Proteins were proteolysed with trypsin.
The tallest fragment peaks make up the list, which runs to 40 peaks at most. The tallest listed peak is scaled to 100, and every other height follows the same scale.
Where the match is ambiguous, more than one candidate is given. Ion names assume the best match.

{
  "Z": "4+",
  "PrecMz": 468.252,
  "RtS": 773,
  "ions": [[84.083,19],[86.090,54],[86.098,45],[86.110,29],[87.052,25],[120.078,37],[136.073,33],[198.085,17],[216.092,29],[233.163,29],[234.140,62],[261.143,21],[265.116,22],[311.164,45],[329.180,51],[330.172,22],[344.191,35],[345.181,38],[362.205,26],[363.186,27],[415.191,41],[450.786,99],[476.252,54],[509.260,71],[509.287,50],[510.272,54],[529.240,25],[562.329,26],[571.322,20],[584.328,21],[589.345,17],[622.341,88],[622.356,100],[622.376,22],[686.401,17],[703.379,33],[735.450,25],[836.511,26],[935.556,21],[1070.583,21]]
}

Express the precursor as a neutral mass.
The calculation (m/z − 1.00728) × 4 returns 1868.979 Da.

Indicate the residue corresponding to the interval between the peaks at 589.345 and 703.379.
gap=114.034; residue=asparagine (N); residue mass=114.043

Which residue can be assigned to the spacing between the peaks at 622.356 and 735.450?
Spacing 113.094 -> leucine or isoleucine (L/I), residue mass 113.084.

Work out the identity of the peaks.
y2 +SK: 234.140
y3 +Q: 362.205
y4 +F: 509.260
y5 +L: 622.356
y6 +I: 735.450
y7 +T: 836.511
y9 +AY: 1070.583
y10²⁺ +P: 584.328
b2 +NT: 216.092
b3 +I: 329.180
b4 +F: 476.252
b5 +L: 589.345
b6 +N: 703.379
y3-H2O: 344.191
y3-NH3: 345.181
b2-H2O: 198.085
b3-H2O: 311.164
b5-H2O: 571.322
a1: 87.052
internal-YT: 265.116
imm(K-NH3): 84.083
imm(L/I): 86.098
imm(F): 120.078
imm(Y): 136.073

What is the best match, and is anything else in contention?
NTIFLNPAYTILFQSK (near certain)

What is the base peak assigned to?
That peak, m/z 622.356, is y5: the last 5 residues (LFQSK), charge 1+.

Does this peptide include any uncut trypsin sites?
No site was missed.

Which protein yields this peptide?
Glutathionylspermidine synthase preATP-grasp family protein (EC574_00215, A0A083YCV7, Helicobacter pylori), residues 261 to 276; it is shared, with other genes numbering 37.